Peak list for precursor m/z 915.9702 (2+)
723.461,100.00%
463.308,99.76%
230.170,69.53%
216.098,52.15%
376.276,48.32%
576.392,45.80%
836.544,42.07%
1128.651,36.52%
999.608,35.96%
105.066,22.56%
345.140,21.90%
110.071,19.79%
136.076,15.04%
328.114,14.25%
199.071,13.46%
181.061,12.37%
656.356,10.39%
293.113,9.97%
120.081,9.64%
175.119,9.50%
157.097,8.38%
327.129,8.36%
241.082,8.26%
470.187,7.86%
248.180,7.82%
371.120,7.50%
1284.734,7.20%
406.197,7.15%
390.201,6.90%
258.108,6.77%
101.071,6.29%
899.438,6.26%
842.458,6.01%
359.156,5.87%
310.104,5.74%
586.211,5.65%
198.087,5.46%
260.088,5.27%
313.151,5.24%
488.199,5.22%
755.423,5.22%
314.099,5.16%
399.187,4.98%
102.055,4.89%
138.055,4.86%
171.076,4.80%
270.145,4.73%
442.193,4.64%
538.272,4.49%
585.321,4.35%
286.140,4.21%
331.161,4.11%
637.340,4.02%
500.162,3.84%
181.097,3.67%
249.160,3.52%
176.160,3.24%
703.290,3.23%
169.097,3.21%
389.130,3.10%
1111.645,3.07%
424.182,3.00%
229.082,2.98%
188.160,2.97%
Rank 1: SQESDGVEYIFISK(tmt) (prob. 99%)
PTMs: a TMT 6/10/11-plex tag on K14
Formula: C79[13C]4H128N17[15N]O28
Calculated mass: 1829.9250 Da
Error: +0.5 ppm
Matched intensity: 76%
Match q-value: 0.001
Protein match: MAGUK p55 subfamily member 7 (MPP7, Q5T2T1)
Protein's organism: Homo sapiens
Ions assigned:
723.461,100.00% (y(4))
463.308,99.76% (y(2))
230.170,69.53% (cleaved tag)
216.098,52.15% (b(2))
376.276,48.32% (y(1))
576.392,45.80% (y(3))
836.544,42.07% (y(5))
1128.651,36.52% (y(7))
999.608,35.96% (y(6))
105.066,22.56% (n/a)
345.140,21.90% (b(3))
110.071,19.79% (n/a)
136.076,15.04% (imm(Y))
328.114,14.25% (b(3)-NH3)
199.071,13.46% (b(2)-NH3)
181.061,12.37% (n/a)
656.356,10.39% (n/a)
293.113,9.97% (internal-EY)
120.081,9.64% (imm(F))
175.119,9.50% (n/a)
157.097,8.38% (internal-GV)
327.129,8.36% (b(3)-H2O)
241.082,8.26% (n/a)
470.187,7.86% (n/a)
248.180,7.82% (n/a)
371.120,7.50% (n/a)
1284.734,7.20% (y(9))
406.197,7.15% (internal-EYI)
390.201,6.90% (n/a)
258.108,6.77% (internal-QE)
101.071,6.29% (imm(Q))
899.438,6.26% (n/a)
842.458,6.01% (n/a)
359.156,5.87% (internal-SDGV)
310.104,5.74% (n/a)
586.211,5.65% (b(6)-H2O)
198.087,5.46% (b(2)-H2O)
260.088,5.27% (internal-SDG)
313.151,5.24% (n/a)
488.199,5.22% (n/a)
755.423,5.22% (n/a)
314.099,5.16% (n/a)
399.187,4.98% (n/a)
102.055,4.89% (imm(E))
138.055,4.86% (n/a)
171.076,4.80% (n/a)
270.145,4.73% (n/a)
442.193,4.64% (n/a)
538.272,4.49% (n/a)
585.321,4.35% (n/a)
286.140,4.21% (internal-GVE)
331.161,4.11% (n/a)
637.340,4.02% (n/a)
500.162,3.84% (n/a)
181.097,3.67% (n/a)
249.160,3.52% (n/a)
176.160,3.24% (n/a)
703.290,3.23% (b(7))
169.097,3.21% (n/a)
389.130,3.10% (internal-ESDG)
1111.645,3.07% (n/a)
424.182,3.00% (n/a)
229.082,2.98% (n/a)
188.160,2.97% (n/a)

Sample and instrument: Biological source: Homo sapiens. The sample: material: esophageal biopsy; multiplexed: Barrett's esophagus, paired adjacent normal and non-Barrett's control biopsies. The protease used was trypsin. Source instrument: Q Exactive HF-X. Fragment m/z values are singly charged equivalents where a charge could be assigned, and as recorded otherwise.